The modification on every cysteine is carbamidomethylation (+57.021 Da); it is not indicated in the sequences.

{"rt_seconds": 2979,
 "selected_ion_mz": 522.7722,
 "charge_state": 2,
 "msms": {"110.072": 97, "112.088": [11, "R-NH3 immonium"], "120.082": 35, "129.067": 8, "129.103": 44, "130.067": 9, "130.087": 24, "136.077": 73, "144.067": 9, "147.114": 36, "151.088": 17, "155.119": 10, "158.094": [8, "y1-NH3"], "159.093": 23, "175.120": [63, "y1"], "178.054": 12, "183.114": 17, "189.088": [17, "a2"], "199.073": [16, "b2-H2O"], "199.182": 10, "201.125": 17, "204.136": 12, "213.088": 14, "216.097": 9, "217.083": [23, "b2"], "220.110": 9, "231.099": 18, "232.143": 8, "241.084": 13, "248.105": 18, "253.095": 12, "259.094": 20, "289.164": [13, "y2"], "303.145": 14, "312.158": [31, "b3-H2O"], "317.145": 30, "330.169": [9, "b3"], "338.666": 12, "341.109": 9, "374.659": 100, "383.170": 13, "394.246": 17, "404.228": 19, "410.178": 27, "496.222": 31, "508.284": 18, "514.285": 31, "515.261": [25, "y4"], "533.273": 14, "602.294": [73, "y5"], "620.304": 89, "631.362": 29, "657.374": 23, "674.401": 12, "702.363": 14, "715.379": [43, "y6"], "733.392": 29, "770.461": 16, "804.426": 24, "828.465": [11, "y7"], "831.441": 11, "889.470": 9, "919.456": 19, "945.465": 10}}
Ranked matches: {"DTLISPENR": "99%"}
Mods: none | Error: +4.9 ppm | Intensity explained: 22% | Protein's organism: Bombyx mori | Order taken from the database: D1-T2, P6-E7

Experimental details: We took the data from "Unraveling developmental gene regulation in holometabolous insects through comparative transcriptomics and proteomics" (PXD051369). Species of origin: Bombyx mori. Sample details: material: whole animal; time: egg, freshly laid (white); stage: egg. Proteolysis was carried out with trypsin. Spectra were acquired by HCD fragmentation; the instrument was Orbitrap Exploris 480.